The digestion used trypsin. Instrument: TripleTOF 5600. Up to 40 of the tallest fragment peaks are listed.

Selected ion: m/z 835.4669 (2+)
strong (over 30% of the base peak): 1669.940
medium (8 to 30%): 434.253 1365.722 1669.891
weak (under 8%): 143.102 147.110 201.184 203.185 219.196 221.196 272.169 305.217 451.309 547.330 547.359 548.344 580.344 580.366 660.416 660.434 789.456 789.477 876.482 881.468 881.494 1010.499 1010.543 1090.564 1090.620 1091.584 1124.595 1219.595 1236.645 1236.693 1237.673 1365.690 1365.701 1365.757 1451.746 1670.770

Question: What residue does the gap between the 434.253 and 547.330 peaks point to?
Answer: It works out to 113.077, which fits leucine or isoleucine (L/I) (residue mass 113.084).

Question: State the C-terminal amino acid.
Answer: It is lysine (K).

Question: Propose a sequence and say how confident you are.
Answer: (+304.21)-EIIESVDEK(+304.21)
Probability: 99%

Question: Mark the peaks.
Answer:
y2: 580.366
y5: 881.494
y6: 1010.543
y8: 1236.693
b1: 434.253
b2: 547.330
b3: 660.416
b4: 789.456
b5: 876.482
precursor: 1669.940

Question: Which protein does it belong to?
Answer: Bet v I/Major latex protein domain-containing protein (Ahy_B08g090121, A0A444XZI9), residues 72 to 80.